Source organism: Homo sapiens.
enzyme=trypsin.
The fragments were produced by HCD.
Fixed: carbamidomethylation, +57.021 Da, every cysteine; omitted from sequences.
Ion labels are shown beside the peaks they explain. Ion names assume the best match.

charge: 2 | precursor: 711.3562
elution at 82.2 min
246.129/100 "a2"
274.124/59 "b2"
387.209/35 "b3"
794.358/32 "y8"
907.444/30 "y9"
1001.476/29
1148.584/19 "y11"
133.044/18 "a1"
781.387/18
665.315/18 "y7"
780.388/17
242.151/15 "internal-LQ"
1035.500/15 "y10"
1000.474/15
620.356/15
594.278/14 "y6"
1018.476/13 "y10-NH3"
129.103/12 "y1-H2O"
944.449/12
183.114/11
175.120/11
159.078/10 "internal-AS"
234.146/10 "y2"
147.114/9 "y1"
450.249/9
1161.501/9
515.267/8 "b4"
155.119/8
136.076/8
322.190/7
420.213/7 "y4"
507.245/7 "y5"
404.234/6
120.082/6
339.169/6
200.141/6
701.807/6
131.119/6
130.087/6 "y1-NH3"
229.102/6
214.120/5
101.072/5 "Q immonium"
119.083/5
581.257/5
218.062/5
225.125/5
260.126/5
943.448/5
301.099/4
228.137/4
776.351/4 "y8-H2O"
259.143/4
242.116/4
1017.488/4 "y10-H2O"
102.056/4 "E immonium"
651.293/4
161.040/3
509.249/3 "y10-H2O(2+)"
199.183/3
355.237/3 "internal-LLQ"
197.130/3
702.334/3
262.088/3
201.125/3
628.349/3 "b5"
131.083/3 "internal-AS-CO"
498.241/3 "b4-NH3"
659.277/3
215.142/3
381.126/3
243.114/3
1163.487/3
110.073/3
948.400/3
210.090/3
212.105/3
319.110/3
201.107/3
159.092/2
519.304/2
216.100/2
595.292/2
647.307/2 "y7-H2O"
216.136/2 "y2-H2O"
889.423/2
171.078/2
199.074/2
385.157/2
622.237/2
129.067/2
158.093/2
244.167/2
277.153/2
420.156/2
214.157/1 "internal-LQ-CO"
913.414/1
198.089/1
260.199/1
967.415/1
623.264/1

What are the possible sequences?
1) CLLQIQ(deam)ASSGESK [0.99]

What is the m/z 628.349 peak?
m/z: 628.349 | Ion: b5 | Description: the first 5 residues (CLLQI), charge 1+